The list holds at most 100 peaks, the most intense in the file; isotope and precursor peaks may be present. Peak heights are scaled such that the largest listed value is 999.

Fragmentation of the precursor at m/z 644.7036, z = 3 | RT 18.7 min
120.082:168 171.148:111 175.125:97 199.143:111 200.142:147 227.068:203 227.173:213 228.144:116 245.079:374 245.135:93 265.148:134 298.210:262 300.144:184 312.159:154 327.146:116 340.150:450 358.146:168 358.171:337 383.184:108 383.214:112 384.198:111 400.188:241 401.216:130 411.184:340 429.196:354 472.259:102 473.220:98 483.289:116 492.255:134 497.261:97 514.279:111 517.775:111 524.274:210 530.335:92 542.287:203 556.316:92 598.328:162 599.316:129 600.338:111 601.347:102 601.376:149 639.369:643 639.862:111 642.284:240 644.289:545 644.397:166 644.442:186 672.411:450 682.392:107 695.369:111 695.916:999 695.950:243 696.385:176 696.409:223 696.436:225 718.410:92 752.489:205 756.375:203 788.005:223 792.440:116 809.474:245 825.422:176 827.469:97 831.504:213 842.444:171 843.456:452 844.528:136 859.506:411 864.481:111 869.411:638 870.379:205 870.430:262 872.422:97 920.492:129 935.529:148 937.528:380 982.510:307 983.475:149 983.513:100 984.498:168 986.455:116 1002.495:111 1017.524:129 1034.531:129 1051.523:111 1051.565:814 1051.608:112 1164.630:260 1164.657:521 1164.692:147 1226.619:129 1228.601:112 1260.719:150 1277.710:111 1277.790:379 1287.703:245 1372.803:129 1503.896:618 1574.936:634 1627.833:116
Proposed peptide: EDIAIILINQHAAELIR [near certain, 99%]
PTMs: none
Molecular formula: C86H146N24O26
Error: +2.6 ppm
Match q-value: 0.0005
Precursor neutral mass: 1931.089 Da
Residues the ladder does not order: E1-D2, E14-R17
Peak annotations: 227.068 is b2-H2O+; 245.079 is b2+; 340.150 is b3-H2O+; 411.184 is b4-H2O+; 429.196 is b4+; 517.775 is y9-NH3++; 524.274 is b5-H2O+; 530.335 is y4+; 542.287 is b5+; 601.376 is y5+; 639.369 is y11++; 672.411 is y6+; 695.916 is y12++; 792.440 is y7-NH3+; 809.474 is y7+; 844.528 is y15++; 920.492 is y8-NH3+; 937.528 is y8+; 1034.531 is y9-NH3+; 1051.565 is y9+; 1164.657 is y10+; 1260.719 is b11+; 1277.710 is y11+; 1372.803 is y12-H2O+; 1503.896 is y13+; 1574.936 is y14+

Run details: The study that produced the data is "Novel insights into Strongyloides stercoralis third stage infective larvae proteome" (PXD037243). The specimen is from Strongyloides stercoralis. Sample details: material: infective third-stage larvae (iL3); time: 3 days agar plate culture; extract: RapiGest SF in TEAB lysate, tryptic digest. Proteolytic enzyme: trypsin. Instrument for these spectra: TripleTOF 5600.